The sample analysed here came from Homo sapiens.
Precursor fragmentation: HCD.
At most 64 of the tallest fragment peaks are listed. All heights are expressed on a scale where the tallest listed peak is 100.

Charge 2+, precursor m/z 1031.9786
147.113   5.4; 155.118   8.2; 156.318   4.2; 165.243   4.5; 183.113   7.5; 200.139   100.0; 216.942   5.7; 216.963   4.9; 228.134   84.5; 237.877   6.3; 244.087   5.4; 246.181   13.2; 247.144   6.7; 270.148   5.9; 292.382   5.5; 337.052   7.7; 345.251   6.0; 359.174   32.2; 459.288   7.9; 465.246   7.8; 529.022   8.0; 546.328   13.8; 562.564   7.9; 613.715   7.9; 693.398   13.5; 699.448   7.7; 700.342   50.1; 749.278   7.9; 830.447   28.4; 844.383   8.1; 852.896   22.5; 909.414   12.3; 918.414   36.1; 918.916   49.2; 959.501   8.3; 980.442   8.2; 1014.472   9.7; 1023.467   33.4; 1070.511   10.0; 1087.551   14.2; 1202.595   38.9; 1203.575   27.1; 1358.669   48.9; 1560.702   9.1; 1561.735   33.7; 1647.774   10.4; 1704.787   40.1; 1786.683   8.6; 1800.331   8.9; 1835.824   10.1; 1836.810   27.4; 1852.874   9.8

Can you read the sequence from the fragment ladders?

The precursor at m/z 1031.9786, charge 2+, has a neutral mass of 2061.943 Da.

The y ions, taken from the C-terminus, build up from water plus a proton (19.018):
y1 147.113: +128.095 = K
y2 246.181: +99.068 = V
y3 345.251: +99.070 = V
y4 459.288: +114.037 = N
y5 546.328: +87.040 = S
y6 693.398: +147.070 = F
y7 830.447: +137.049 = H
y8 959.501: +129.054 = E
y9 1087.551: +128.050 = Q
y10 1202.595: +115.044 = D
y12 1358.669: +156.074 = tentatively G + V, order unknown
y 1647.774: +289.105 = a stretch of undetermined residues
y 1704.787: +57.013 = G
y 1835.824: +131.037 = M
Last y -> MH+ (whole peptide): 227.13 = tentatively A + R, or L/I + N, or Q + V, order unknown

In the b series, reading runs from the N-terminus and begins at a proton (1.007):
b2 228.134: +227.127 = tentatively A + R, or L/I + N, or Q + V, order unknown
b3 359.174: +131.040 = M

What the steps support is <227.127>MG<289.105><156.074>DQEHFSNVVK; they leave the rest open.

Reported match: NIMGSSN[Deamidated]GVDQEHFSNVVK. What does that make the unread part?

227.127 = NI (calculated 227.127)
289.105 = SSN[Deamidated] (calculated 289.091)
156.074 = GV (calculated 156.090)
The whole peptide comes to 2061.943 Da, against 2061.943 measured.

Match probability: 0.99
Annotated peaks: 147.113 is y1 | 200.139 is a2 | 228.134 is b2 | 246.181 is y2 | 345.251 is y3 | 359.174 is b3 | 459.288 is y4 | 546.328 is y5 | 693.398 is y6 | 830.447 is y7 | 844.383 is y16-NH3^2 | 852.896 is y16^2 | 909.414 is y17-H2O^2 | 918.414 is y17^2 | 918.916 is y17^2+i | 959.501 is y8 | 1023.467 is precursor-NH3^2 | 1070.511 is y9-NH3 | 1087.551 is y9 | 1202.595 is y10 | 1358.669 is y12 | 1647.774 is y15 | 1704.787 is y16 | 1835.824 is y17